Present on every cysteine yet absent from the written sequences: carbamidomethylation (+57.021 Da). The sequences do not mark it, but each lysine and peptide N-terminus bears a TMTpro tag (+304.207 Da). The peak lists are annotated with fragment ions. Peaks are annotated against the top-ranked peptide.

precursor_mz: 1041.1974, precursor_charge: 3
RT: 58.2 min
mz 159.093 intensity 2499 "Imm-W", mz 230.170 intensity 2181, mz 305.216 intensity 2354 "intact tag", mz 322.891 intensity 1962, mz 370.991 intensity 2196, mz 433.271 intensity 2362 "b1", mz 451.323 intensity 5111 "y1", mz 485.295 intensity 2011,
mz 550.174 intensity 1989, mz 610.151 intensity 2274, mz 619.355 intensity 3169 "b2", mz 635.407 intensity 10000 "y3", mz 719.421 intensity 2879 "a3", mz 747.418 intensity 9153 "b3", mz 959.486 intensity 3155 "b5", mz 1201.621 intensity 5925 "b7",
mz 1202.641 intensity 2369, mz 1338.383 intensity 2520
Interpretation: QWQPDIEWAEQFSGAVM[+15.9949]YPSK
Match confidence: probable, 90%
Not ruled out: -
Error: +6.1 ppm
Backbone bonds with an ion: 7 of 20
Protein: NADH dehydrogenase [ubiquinone] iron-sulfur protein 2, mitochondrial (Ndufs2, Q91WD5)
Protein's organism: Mus musculus

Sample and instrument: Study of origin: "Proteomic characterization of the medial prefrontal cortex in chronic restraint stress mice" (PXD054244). Sample: Mus musculus. Sample details: material: medial prefrontal cortex. The sample was digested using trypsin. Data were collected on Orbitrap Fusion Lumos.